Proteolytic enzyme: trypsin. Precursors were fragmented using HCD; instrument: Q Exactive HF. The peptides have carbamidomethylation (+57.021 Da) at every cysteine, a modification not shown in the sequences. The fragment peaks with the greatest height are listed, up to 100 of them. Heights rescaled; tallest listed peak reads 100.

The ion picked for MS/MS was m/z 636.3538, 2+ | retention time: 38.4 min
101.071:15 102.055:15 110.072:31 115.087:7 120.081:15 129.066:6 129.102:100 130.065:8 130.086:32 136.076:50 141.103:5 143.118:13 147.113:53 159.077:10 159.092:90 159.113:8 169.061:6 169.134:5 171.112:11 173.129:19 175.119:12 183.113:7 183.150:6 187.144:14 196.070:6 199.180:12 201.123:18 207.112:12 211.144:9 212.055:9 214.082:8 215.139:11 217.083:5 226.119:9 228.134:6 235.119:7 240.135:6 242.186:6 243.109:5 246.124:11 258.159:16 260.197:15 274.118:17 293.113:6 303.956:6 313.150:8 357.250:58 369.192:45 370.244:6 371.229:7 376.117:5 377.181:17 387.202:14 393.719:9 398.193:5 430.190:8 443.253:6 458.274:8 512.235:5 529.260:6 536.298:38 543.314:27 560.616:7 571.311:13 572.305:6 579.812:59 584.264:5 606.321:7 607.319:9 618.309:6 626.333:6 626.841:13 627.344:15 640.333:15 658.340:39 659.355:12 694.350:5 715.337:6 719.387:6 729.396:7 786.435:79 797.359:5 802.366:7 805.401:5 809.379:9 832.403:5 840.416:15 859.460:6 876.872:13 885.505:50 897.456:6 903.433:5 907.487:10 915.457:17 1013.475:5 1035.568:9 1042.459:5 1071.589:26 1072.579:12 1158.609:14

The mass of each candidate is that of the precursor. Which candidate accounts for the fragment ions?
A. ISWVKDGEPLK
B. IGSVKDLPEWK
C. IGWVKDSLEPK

A, that is, ISWVKDGEPLK. Matched b and y ions stand at 17 for A, 4 for B and 4 for C.

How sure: very strong
Labelled peaks:
- 129.102: y(1)-H2O+
- 159.092: W immonium
- 786.435: y(7)+
- 579.812: y(10)++
- 357.250: y(3)+
- 147.113: y(1)+
- 885.505: y(8)+
- 369.192: b(3)-H2O+
- 658.340: y(6)+
- 536.298: y(9)++
- 130.086: y(1)-NH3+
- 543.314: y(5)+
- 1071.589: y(9)+
- 173.129: a(2)+
- 201.123: b(2)+
- 915.457: b(8)+
- 274.118: internal-SW
- 640.333: y(6)-H2O+
- 102.055: E immonium
- 627.344: precursor-H2O++
- 260.197: y(2)+
- 387.202: b(3)+
- 1158.609: y(10)+
- 246.124: internal-SW-CO
- 211.144: internal-PL
- 393.719: y(7)++
- 729.396: b(6)+
- 183.113: b(2)-H2O+
- 242.186: y(2)-H2O+
- 443.253: y(8)++
- 183.150: internal-PL-CO